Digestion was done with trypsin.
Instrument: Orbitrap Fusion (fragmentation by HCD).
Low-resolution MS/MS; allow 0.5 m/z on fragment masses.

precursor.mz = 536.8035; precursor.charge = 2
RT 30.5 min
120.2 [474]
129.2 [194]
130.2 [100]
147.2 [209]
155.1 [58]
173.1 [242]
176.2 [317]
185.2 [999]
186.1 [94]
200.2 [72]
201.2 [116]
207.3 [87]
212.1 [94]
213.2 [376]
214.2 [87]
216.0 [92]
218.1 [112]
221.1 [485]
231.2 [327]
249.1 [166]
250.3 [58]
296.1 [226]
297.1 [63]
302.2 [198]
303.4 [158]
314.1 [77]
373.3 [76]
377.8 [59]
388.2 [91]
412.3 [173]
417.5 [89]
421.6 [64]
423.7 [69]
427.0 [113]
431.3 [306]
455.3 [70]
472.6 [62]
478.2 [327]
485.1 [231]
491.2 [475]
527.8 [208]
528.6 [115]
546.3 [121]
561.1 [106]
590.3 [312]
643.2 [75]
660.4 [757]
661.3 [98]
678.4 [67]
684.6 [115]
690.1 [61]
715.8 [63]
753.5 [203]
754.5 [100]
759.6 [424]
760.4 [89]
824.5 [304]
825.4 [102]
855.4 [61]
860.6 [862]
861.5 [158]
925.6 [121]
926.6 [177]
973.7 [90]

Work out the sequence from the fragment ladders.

The precursor sits at m/z 536.8035 with charge 2+, so the neutral mass is 1071.592 Da.

y ladder, starting at 19.018 for water plus a proton, read from the C-terminus:
y1 147.2: +128.2 = K/Q
y ion 431.3: +284.1 = maybe F + H, or H + M(+15.99), or K/Q + R; order not shown
y ion 546.3: +115.0 = D
y ion 660.4: +114.1 = N
y ion 759.6: +99.2 = V
y ion 860.6: +101.0 = T
y ion 973.7: +113.1 = L/I
MH+ - last y ion: 98.9 = V

Reading from the N-terminal end, the b series starts at a proton (1.007):
b2 213.2: +212.2 = maybe D + P, or L/I + V; order not shown
b ion 926.6: +713.4 = a gap, not read here
Last b ion to whole peptide (MH+, less water): 128.0 = K/Q

That gives VLTVND(284.1 Da)(K/Q); these steps do not settle the rest. L = Leu or Ile.

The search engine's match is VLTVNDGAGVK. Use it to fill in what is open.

284.1 = GAGV (calculated 284.148)
Its calculated mass is 1071.592 Da, and the precursor gives 1071.592.

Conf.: 99%
Peaks accounted for:
ion	m/z
y1	147.2
y5	431.3
y6	546.3
y7	660.4
y8	759.6
y9	860.6
y10	973.7
b2	213.2
b10	926.6
y1-18	129.2
b8-17	753.5
a2	185.2
precursor-18^2	527.8
y7 isotope	661.3
b8-17 isotope	754.5
y9 isotope	861.5